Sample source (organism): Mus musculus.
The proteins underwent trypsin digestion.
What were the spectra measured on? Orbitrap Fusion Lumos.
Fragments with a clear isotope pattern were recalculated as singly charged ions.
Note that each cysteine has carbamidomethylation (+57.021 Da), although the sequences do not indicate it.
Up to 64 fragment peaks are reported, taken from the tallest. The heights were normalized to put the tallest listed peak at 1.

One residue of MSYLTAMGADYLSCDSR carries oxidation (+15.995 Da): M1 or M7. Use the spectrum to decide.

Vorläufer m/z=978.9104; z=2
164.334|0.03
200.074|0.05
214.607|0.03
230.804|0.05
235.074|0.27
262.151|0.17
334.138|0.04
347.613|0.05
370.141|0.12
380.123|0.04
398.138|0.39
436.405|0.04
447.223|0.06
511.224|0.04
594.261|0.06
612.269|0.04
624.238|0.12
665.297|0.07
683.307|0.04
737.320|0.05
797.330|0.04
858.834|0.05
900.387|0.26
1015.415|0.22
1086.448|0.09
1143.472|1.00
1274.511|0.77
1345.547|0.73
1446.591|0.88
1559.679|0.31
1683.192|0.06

Putting the modification on M1 matches y11 at 1274.511, y12 at 1345.547 and y13 at 1446.591; putting it on M7 does not. The modification is on M1: M[+15.9949]SYLTAMGADYLSCDSR.

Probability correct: 0.99
Fragment assignments: y10 = 1143.472, y13 = 1446.591, y11 = 1274.511, y12 = 1345.547, b3 = 398.138, y14 = 1559.679, b2 = 235.074, y7 = 900.387, y8 = 1015.415, y2 = 262.151, y5 = 624.238, a3 = 370.141, y9 = 1086.448, b6-H2O = 665.297, b5-H2O = 594.261, b4-CH4SO = 447.223, y6 = 737.320, b3-CH4SO = 334.138, b5 = 612.269, b4 = 511.224, b6 = 683.307, b3-H2O = 380.123